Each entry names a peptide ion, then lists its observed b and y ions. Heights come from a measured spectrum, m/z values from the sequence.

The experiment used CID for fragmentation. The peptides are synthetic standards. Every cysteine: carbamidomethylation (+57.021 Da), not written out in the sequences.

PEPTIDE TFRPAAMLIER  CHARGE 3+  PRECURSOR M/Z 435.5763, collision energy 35
• 900.497: 0.1 y8
• 888.476: 7.5 b8
• 775.392: 30.0 b7
• 732.407: 0.6 y6
• 661.370: 7.9 y5
• 644.352: 30.7 b6
• 602.337: 5.0 y10²⁺
• 573.314: 2.8 b5
• 565.805: 2.8 b10²⁺
• 530.330: 55.2 y4
• 528.803: 13.2 y9²⁺
• 501.284: 23.2 b9²⁺
• 450.752: 1.1 y8²⁺
• 444.742: 40.5 b8²⁺
• 417.246: 100.0 y3
• 405.224: 2.0 b3
• 402.226: 0.2 y7²⁺
• 388.200: 35.5 b7²⁺
• 366.707: 1.8 y6²⁺
• 331.189: 26.3 y5²⁺
• 322.679: 15.1 b6²⁺
• 304.162: 27.5 y2
• 287.161: 2.4 b5²⁺
• 265.668: 22.9 y4²⁺
• 251.642: 0.2 b4²⁺
• 249.123: 2.6 b2
• 209.126: 4.7 y3²⁺
• 203.116: 0.5 b3²⁺
• 175.119: 3.4 y1

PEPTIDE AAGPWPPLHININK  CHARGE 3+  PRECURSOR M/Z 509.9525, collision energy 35
• 1267.695: 0.1 b12
• 1154.611: 0.1 b11
• 1045.615: 2.7 y9
• 948.562: 0.6 y8
• 851.510: 1.2 y7
• 790.425: 1.6 b8
• 738.426: 1.7 y6
• 728.907: 5.7 y13²⁺
• 693.388: 100.0 y12²⁺
• 691.372: 2.5 b13²⁺
• 677.341: 4.3 b7
• 664.877: 47.8 y11²⁺
• 634.351: 1.5 b12²⁺
• 616.351: 22.9 y10²⁺
• 601.367: 3.4 y5
• 580.288: 1.3 b6
• 577.809: 1.1 b11²⁺
• 523.311: 74.0 y9²⁺
• 520.787: 0.7 b10²⁺
• 488.283: 5.2 y4
• 483.235: 13.9 b5
• 474.785: 5.7 y8²⁺
• 464.245: 5.8 b9²⁺
• 426.259: 0.8 y7²⁺
• 374.240: 0.5 y3
• 369.716: 1.8 y6²⁺
• 301.187: 0.4 y5²⁺
• 297.156: 0.9 b4
• 261.156: 0.7 y2
• 200.103: 5.8 b3
• 187.624: 0.3 y3²⁺
• 147.113: 0.3 y1

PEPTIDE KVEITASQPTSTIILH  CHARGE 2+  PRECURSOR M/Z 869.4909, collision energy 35
• 1609.880: 3.2 y15
• 1582.905: 54.9 b15
• 1510.811: 11.5 y14
• 1469.821: 38.9 b14
• 1381.769: 16.7 y13
• 1356.737: 20.8 b13
• 1268.684: 55.4 y12
• 1243.653: 6.9 b12
• 1167.637: 42.6 y11
• 1142.605: 4.8 b11
• 1096.600: 62.3 y10
• 1055.573: 6.9 b10
• 1009.568: 12.9 y9
• 954.525: 3.2 b9
• 881.509: 100.0 y8
• 857.473: 51.2 b8
• 805.443: 3.9 y15²⁺
• 791.956: 3.0 b15²⁺
• 784.456: 5.8 y7
• 735.414: 9.5 b14²⁺
• 729.414: 23.8 b7
• 691.388: 4.2 y13²⁺
• 683.409: 9.2 y6
• 678.872: 6.2 b13²⁺
• 642.382: 27.7 b6
• 622.330: 3.4 b12²⁺
• 596.377: 12.2 y5
• 584.322: 1.4 y11²⁺
• 571.345: 11.6 b5
• 528.290: 4.1 b10²⁺
• 495.329: 5.6 y4
• 470.297: 16.1 b4
• 441.258: 1.1 y8²⁺
• 429.240: 0.4 b8²⁺
• 382.245: 14.5 y3
• 357.213: 6.2 b3
• 269.161: 12.0 y2

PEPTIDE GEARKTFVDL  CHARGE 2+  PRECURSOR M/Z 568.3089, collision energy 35
• 1004.516: 0.6 b9
• 949.547: 0.9 y8
• 889.489: 12.4 b8
• 878.509: 0.7 y7
• 790.421: 7.4 b7
• 722.408: 1.3 y6
• 643.352: 7.4 b6
• 594.313: 0.9 y5
• 542.305: 7.7 b5
• 539.798: 2.9 y9²⁺
• 502.762: 100.0 b9²⁺
• 475.277: 87.7 y8²⁺
• 445.248: 33.6 b8²⁺
• 439.758: 3.5 y7²⁺
• 414.210: 4.9 b4
• 395.714: 5.1 b7²⁺
• 346.197: 1.5 y3
• 322.180: 0.7 b6²⁺
• 271.656: 0.1 b5²⁺
• 258.108: 0.7 b3
• 247.129: 9.2 y2
• 187.071: 4.0 b2

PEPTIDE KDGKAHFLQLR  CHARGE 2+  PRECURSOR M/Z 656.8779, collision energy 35
• 1184.653: 8.1 y10
• 1138.637: 8.1 b10
• 1069.626: 22.1 y9
• 1025.553: 3.7 b9
• 1012.605: 3.8 y8
• 897.494: 7.1 b8
• 884.510: 53.0 y7
• 813.473: 62.4 y6
• 784.410: 7.3 b7
• 676.414: 33.7 y5
• 637.342: 11.6 b6
• 592.830: 72.9 y10²⁺
• 569.822: 3.2 b10²⁺
• 535.317: 100.0 y9²⁺
• 529.346: 19.0 y4
• 513.280: 1.4 b9²⁺
• 506.806: 3.8 y8²⁺
• 500.283: 5.1 b5
• 449.251: 0.5 b8²⁺
• 442.759: 7.4 y7²⁺
• 429.246: 14.6 b4
• 416.262: 9.5 y3
• 407.240: 4.2 y6²⁺
• 319.174: 0.1 b6²⁺
• 301.151: 2.2 b3
• 288.203: 14.9 y2
• 244.129: 4.0 b2